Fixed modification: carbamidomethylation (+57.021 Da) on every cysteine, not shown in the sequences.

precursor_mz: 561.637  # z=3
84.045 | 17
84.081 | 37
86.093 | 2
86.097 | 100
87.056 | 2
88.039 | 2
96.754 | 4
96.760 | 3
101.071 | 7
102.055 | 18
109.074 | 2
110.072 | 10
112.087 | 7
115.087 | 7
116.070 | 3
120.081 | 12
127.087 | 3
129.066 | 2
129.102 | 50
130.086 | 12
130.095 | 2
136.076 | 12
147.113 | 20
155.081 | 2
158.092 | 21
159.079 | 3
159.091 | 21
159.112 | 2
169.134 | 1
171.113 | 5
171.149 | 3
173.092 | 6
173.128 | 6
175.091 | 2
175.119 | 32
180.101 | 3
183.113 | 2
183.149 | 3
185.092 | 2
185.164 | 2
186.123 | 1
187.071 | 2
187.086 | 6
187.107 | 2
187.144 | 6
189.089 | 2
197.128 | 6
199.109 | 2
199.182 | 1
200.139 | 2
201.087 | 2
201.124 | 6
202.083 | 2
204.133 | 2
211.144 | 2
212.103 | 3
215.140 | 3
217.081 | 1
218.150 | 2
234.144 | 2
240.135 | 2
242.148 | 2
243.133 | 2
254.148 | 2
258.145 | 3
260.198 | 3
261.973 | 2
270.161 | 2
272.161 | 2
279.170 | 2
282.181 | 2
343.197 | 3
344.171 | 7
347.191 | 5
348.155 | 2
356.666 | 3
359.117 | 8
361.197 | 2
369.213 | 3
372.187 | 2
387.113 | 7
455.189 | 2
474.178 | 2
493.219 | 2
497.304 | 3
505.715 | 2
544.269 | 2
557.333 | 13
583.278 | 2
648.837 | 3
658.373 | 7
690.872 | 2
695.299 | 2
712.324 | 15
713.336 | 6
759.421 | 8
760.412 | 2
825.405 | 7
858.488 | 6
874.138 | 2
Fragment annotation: y(1) = 147.113 | y(3) = 347.191 | y(5) = 557.333 | y(5)^2+ = 279.170 | y(6) = 658.373 | y(7) = 759.421 | y(8) = 858.488 | b(2) = 258.145 | b(3) = 372.187 | b(5) = 583.278 | b(6) = 712.324 | b(6)^2+ = 356.666 | b(7) = 825.405 | y(1)-18 = 129.102 | y(1)-17 = 130.086 | y(5)-18^2+ = 270.161 | b(2)-18 = 240.135 | b(6)-17 = 695.299 | b(6)-17^2+ = 348.155 | internal PIA = 282.181 | internal ENPN = 455.189 | immonium E-18 = 84.045 | immonium K-17 = 84.081 | immonium L/I = 86.097 | immonium N = 87.056 | immonium E = 102.055
Potential peptides:
#1 KENPNEIVTTPIAEK [0.98]
Modifications: none
Calculated monoisotopic mass: 1681.8887 Da
From protein: Uncharacterized protein (TRIADDRAFT_58005, B3S2F3)
Position in protein: 108-122
Neutral mass: 1681.889 Da
Residues the ladder does not order: K1-E2, P4-N5, P11-I12, A13-E14

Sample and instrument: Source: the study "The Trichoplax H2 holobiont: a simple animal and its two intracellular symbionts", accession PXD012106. The biological source of the sample is Trichoplax sp. H2. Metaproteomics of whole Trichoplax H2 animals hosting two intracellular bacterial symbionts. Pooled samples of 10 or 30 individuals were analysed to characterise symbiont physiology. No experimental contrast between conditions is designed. Experimental condition: material: whole animals. Proteolysis was carried out with trypsin. Instrument and fragmentation method: Q Exactive, HCD.